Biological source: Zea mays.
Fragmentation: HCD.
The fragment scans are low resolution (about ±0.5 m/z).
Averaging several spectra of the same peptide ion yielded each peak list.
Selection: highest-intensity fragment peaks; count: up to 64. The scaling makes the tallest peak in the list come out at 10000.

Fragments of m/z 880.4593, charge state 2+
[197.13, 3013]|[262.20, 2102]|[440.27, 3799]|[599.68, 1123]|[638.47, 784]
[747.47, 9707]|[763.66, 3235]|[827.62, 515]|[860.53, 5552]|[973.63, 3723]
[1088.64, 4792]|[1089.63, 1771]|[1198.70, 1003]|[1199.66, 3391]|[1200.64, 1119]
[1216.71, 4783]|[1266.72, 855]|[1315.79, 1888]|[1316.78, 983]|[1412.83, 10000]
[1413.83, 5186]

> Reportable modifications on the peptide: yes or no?
Nope.

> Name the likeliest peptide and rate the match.
1. AYLPVQDLLGGEEIDK - secure

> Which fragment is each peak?
262.20	y2
747.47	y7
860.53	y8
973.63	y9
1088.64	y10
1216.71	y11
1315.79	y12
1412.83	y13
763.66	y14 2+
1198.70	y11-H2O
1199.66	y11-NH3
1089.63	y10 isotope
1200.64	y11-NH3 isotope
1316.78	y12 isotope
1413.83	y13 isotope

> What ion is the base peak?
The ion y13 gives the peak at m/z 1412.83; it corresponds to the last 13 residues (PVQDLLGGEEIDK), charge 1+.